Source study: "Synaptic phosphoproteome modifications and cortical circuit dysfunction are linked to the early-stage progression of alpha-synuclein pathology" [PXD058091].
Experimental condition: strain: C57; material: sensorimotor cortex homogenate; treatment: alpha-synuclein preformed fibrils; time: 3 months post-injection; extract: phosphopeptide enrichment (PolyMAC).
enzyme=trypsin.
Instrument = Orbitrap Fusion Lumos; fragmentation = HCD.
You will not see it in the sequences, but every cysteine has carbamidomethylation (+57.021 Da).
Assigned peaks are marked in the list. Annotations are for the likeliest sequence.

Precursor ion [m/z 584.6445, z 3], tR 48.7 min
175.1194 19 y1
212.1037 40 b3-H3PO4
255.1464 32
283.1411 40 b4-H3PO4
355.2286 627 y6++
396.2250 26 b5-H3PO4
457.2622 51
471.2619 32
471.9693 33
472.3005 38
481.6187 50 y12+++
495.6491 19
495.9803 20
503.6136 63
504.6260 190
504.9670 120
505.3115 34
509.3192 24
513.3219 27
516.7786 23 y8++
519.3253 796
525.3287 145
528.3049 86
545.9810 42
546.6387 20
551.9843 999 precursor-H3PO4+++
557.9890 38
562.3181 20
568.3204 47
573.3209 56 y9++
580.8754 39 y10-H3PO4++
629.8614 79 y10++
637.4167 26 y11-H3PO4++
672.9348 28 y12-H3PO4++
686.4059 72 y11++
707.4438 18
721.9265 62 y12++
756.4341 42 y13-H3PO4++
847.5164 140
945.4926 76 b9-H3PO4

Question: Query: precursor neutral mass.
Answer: The neutral mass is 1750.912 Da, from (m/z − 1.00728) × 3.

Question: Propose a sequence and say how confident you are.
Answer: AAS[+79.9663]ALLLRS[+79.9663]PRLPAR
Assignment confidence: secure, 99%